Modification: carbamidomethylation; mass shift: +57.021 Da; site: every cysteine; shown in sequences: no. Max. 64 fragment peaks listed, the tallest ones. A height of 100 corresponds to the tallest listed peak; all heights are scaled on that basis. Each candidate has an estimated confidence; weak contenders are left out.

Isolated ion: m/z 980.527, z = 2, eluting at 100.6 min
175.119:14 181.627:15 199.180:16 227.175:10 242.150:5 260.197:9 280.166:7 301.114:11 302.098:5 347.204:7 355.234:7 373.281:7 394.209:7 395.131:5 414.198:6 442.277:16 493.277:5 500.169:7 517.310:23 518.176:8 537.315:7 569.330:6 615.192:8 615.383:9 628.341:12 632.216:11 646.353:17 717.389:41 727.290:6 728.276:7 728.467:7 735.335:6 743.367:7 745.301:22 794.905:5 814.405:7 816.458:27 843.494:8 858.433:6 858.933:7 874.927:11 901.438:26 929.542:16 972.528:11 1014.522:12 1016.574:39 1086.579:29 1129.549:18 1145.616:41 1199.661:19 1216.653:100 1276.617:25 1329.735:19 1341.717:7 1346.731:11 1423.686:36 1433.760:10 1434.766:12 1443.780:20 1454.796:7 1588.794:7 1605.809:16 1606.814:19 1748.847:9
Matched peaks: y2 260.197, y3 373.281, y5 615.383, y6 728.467, y7 843.494, y8 972.528, y9 1086.579, y10 1199.661, y11 1346.731, y12 1433.760, y12(2+) 717.389, y14 1605.809, b2 227.175, b3 355.234, y14-NH3 1588.794, y15-H2O(2+) 858.433, y15-NH3(2+) 858.933, b7-H2O 743.367, a2 199.180, internal QGD 301.114, internal LQGD 414.198, y12 iso1 1434.766, y14 iso1 1606.814
Suggested sequence: LLQGDSFLNEDLNQLIK (0.99)
Molecular formula: C87H142N22O29 | Calculated monoisotopic mass: 1959.0313 Da | Bond coverage: 12 of 16 | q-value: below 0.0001 | Neutral mass: 1959.039 Da | Order not fixed by the main ion series: G4-D5, N13-Q14, I16-K17

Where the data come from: Sample source (organism): Cricetulus griseus. Conditions of this sample: strain: CHO-K1GS (non-antibody producing); material: cell pellet; medium: CD FortiCHO with 4 mM L-glutamine; treatment: cycloheximide before harvest; dose: 100 µg/ml for 5 min; time: 96 h (exponential phase). Digestion of the proteins employed trypsin. Fragmentation by HCD; spectra measured on Orbitrap Eclipse.